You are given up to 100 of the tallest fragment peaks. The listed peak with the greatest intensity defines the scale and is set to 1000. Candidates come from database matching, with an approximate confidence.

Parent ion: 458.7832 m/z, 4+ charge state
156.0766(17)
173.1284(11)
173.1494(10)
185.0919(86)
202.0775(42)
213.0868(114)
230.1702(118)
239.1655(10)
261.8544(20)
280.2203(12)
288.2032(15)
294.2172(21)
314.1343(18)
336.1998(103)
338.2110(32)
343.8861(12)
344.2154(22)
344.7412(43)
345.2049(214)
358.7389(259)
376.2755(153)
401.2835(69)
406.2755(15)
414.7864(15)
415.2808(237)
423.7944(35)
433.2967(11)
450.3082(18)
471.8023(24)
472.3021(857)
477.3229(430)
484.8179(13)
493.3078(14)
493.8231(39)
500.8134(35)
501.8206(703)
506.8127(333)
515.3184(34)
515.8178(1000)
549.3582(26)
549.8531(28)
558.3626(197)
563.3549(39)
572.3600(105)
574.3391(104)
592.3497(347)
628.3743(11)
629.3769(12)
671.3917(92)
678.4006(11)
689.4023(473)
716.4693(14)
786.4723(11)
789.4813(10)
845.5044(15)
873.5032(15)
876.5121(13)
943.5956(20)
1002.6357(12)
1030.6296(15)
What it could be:
1) [TMT6plex]-K[TMT6plex]EINSIPDTK[TMT6plex] 50%
2) [TMT6plex]-K[TMT6plex]EINSLPDTK[TMT6plex] 50%
Mass alone cannot separate the I and L versions.
Labelled peaks, taking the likeliest candidate: 515.8178 (b5++), 472.3021 (b4++), 689.4023 (y4+), 477.3229 (y2+), 592.3497 (y3+), 506.8127 (b5-H2O++), 358.7389 (b2++), 415.2808 (b3++), 345.2049 (y4++), 376.2755 (y1+), 230.1702 (intact tag), 213.0868 (internal-PD), 572.3600 (b6++), 574.3391 (y3-H2O+), 336.1998 (y4-H2O++), 671.3917 (y4-H2O+), 185.0919 (internal-PD-CO), 563.3549 (b6-H2O++), 294.2172 (b1++), 943.5956 (b4+), 314.1343 (internal-PDT), 1030.6296 (b5+), 406.2755 (b3-H2O++), 716.4693 (b2+), 1002.6357 (a5+), 678.4006 (b8++), 239.1655 (y2++)

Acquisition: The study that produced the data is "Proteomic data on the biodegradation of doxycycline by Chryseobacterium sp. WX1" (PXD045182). The sample was prepared from Chryseobacterium sp. P567. Sample conditions: strain: WX1; material: cells; time: 24 h; medium: doxycycline degradation medium. The digest was prepared with trypsin. Spectra from Orbitrap Exploris 480, fragmentation method HCD.